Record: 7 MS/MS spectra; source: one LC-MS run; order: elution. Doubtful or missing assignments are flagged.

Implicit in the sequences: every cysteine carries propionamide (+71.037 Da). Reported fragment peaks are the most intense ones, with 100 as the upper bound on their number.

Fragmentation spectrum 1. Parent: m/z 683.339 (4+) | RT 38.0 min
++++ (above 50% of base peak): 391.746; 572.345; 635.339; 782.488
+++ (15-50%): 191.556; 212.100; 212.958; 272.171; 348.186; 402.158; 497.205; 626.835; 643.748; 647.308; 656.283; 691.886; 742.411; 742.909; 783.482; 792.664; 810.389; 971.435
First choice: SGISHSVTSDM[Oxidation]QTIEQETPITAKPR with an M+1 precursor (prob. 85%); SGISHSVTSDM[Oxidation]Q[Deamidated]TIEQETPITAKPR (prob. 5%)
Elemental formula: C113H189N33O43S | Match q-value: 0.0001
Fragment matches, assuming the first: y2+ +PR = 272.171, y5+ +TAK = 572.345, y7+ +PI = 782.488, y7++ = 391.746, y11++ = 635.339, y12++ +I = 691.886, y13++ +T = 742.411, b10+ = 971.435, y11-NH3++ = 626.835, y13++ isotope = 742.909

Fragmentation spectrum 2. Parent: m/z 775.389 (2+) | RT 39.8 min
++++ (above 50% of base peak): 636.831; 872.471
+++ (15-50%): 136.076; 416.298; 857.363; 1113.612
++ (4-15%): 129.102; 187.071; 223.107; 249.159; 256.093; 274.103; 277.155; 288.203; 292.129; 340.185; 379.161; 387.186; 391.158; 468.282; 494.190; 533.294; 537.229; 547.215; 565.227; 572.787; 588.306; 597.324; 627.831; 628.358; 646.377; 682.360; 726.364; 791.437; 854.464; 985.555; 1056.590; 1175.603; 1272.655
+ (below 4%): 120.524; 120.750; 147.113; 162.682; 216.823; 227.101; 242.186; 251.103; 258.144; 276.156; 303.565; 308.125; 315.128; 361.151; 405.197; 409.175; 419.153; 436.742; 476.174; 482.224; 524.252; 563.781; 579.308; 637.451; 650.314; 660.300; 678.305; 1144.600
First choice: unknown

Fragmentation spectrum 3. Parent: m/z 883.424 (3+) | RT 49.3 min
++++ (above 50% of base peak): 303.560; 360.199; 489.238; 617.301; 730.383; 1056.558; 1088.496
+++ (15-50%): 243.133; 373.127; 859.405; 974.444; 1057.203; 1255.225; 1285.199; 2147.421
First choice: LKETVGDLEAINEM[Oxidation]NDELQENAR with an M+1 precursor (prob. 90%)
Elemental formula: C108H179N31O44S | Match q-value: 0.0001
Fragment matches: y3+ +NAR = 360.199, y4+ +E = 489.238, y5+ +Q = 617.301, y6+ +L = 730.383, y8+ +DE = 974.444, y9+ +N = 1088.496, b10+ = 1056.558, int(LE) = 243.133

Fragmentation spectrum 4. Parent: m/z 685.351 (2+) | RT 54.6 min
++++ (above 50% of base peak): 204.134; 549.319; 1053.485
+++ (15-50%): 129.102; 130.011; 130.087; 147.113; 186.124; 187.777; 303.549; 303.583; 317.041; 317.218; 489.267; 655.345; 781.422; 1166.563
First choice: [Formyl]-EDLRLPEGDLGK (prob. 75%)
Fragment matches: y1+ +K = 147.113, y2+ +G = 204.134, y3+ +L = 317.218, y5+ +GD = 489.267, y10++ = 549.319, b5+ = 655.345, b9+ = 1053.485, b10+ +L = 1166.563, y1-H2O+ = 129.102, y1-NH3+ = 130.087, y2-H2O+ = 186.124

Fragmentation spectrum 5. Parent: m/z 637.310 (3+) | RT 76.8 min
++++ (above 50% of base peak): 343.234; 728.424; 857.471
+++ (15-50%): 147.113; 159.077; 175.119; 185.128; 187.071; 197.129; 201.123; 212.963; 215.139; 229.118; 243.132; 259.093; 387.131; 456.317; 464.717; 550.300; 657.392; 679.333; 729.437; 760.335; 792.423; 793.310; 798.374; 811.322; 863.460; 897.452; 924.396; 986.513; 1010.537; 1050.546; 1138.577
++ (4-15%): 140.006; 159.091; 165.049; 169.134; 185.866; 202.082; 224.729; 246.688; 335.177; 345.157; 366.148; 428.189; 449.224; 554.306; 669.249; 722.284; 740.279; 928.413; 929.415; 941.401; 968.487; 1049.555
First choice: TSDFW[Dioxidation]AALEEASNLPVK (prob. 85%)
Elemental formula: C85H128N20O30 | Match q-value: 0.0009
Fragment matches: y1+ +K = 147.113, y3+ +PV = 343.234, y4+ +L = 456.317, y6+ +SN = 657.392, y7+ +A = 728.424, y8+ +E = 857.471, y9+ +E = 986.513, y10++ +L = 550.300, b5+ = 669.249, b6+ +A = 740.279, b7+ +A = 811.322, b8+ +L = 924.396, b6-H2O+ = 722.284, b7-H2O+ = 793.310, int(AS) = 159.077, int(PV-CO) = 169.134, int(AL) = 185.128, int(PV) = 197.129, int(SN) = 202.082, int(LE-CO) = 215.139, int(LE) = 243.132, int(EE) = 259.093, Imm-W = 159.091

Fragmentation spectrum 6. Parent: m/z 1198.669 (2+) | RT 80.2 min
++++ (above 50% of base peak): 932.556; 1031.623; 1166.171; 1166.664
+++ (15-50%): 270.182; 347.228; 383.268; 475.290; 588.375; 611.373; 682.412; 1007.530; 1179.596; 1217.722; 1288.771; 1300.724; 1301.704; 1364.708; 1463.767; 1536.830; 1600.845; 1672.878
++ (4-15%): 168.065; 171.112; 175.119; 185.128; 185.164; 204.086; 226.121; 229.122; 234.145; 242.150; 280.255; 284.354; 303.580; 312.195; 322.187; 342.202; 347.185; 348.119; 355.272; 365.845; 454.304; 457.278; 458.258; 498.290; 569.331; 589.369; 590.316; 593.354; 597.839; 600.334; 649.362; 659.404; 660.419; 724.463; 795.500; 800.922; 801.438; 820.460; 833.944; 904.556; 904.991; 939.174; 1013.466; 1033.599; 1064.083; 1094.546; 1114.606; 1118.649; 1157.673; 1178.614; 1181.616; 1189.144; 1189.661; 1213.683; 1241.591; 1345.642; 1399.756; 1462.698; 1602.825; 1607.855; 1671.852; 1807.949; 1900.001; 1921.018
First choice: LGVIIDLAHVSVATM[Oxidation]EAALQLSK with an M+1 precursor (prob. 99%)
Elemental formula: C106H183N27O33S | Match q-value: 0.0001
Fragment matches: y2+ +SK = 234.145, y3+ +L = 347.228, y4+ +Q = 475.290, y5+ +L = 588.375, y6+ +A = 659.404, y11+ = 1178.614, y13+ +SV = 1364.708, y14+ +V = 1463.767, y15+ +H = 1600.845, y15++ = 800.922, y16+ +A = 1671.852, y18+ +DL = 1900.001, b2+ +LG = 171.112, b3+ +V = 270.182, b4+ +I = 383.268, b6+ +ID = 611.373, b7+ +L = 724.463, b8+ +A = 795.500, b9+ +H = 932.556, b10+ +V = 1031.623, b11+ +S = 1118.649, b12+ +V = 1217.722, b13+ +A = 1288.771, b15+ +TM[Oxidation] = 1536.830, b18+ +EAA = 1807.949, b19+ +L = 1921.018, y4-H2O+ = 457.278, y4-NH3+ = 458.258, y11-CH4SO+ = 1114.606, y12-CH4SO+ = 1213.683, b6-H2O+ = 593.354, a4+ = 355.272, a9+ = 904.556, prec-CH4SO++ = 1166.171, prec-H2O++ = 1189.144, prec-NH3++ = 1189.661, int(LA) = 185.128, int(LQ) = 242.150, int(LAH) = 322.187, int(IID) = 342.202, int(M[Oxidation]EA) = 348.119, prec-CH4SO++ isotope = 1166.664

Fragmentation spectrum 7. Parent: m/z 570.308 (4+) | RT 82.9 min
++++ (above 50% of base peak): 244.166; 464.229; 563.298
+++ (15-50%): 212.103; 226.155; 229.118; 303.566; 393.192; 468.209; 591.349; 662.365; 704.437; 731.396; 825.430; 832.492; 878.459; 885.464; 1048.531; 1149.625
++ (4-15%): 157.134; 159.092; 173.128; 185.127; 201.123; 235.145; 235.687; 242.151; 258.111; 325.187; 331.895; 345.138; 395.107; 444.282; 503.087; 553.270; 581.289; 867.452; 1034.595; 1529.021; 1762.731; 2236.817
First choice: EGALDLSSLGAIDTTQLFSLPK with an M+2 precursor (prob. 90%)
Elemental formula: C101H166N24O35 | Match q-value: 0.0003
Fragment matches: y2+ +PK = 244.166, y4+ +SL = 444.282, y5+ +F = 591.349, y6+ +L = 704.437, y7+ +Q = 832.492, y9+ +TT = 1034.595, y10+ +D = 1149.625, b3+ +EGA = 258.111, y2-H2O+ = 226.155, b5-H2O+ = 468.209, b6-H2O+ = 581.289, int(GAL) = 242.151

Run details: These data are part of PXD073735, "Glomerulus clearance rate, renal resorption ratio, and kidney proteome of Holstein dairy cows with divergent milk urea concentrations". This sample is of Bos taurus origin. The sample was digested using trypsin. The instrument in this experiment was Q Exactive HF.